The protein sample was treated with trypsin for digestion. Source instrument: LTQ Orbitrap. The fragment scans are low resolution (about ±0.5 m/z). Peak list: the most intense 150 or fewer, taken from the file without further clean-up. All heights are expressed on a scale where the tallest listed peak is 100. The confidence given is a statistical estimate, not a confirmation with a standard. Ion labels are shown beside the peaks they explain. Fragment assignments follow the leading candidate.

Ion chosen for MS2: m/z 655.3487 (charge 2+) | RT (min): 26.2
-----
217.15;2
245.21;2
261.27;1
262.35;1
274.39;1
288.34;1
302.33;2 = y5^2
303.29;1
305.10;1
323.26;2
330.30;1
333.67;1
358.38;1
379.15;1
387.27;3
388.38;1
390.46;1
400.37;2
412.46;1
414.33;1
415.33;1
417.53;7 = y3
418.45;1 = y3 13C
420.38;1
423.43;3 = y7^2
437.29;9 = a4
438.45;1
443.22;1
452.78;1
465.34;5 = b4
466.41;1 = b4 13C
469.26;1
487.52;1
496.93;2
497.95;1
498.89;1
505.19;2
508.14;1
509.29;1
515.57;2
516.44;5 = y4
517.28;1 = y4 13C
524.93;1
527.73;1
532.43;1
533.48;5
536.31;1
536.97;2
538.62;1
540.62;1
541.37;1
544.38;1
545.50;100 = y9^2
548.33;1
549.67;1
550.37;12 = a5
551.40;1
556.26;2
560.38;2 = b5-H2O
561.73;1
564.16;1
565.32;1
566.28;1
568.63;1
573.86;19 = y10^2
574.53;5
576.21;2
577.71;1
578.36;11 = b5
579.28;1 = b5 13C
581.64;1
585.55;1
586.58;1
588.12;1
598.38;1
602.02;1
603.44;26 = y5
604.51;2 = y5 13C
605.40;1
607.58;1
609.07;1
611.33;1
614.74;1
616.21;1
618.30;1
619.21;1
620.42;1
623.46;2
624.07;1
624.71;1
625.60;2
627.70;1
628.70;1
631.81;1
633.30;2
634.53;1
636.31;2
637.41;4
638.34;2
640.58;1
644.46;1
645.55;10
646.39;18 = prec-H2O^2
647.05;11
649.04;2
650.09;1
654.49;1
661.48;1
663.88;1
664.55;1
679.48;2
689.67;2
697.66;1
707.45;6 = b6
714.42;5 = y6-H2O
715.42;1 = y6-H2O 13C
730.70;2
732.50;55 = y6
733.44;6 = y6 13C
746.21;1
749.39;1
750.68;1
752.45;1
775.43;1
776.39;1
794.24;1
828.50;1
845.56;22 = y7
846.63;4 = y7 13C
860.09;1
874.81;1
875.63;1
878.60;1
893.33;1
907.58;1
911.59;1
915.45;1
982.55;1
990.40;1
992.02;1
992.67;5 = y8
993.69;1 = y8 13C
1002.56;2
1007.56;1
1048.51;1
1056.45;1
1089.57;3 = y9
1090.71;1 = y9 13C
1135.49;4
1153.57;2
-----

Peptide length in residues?
The peptide has 11 residues.

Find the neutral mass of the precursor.
Result 1308.683 Da; calc: (m/z − 1.00728) × 2.

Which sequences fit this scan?
YGPFIESVNKR
ID confidence: 0.99

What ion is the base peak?
The peak at m/z 545.50 comes from y9^2, that is, the last 9 residues (PFIESVNKR), charge 2+.

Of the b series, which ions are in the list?
b4, b5 and b6.

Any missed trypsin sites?
missed=1; after K10.

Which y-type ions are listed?
y3, y4, y5, y6, y7, y8, y9 and y10.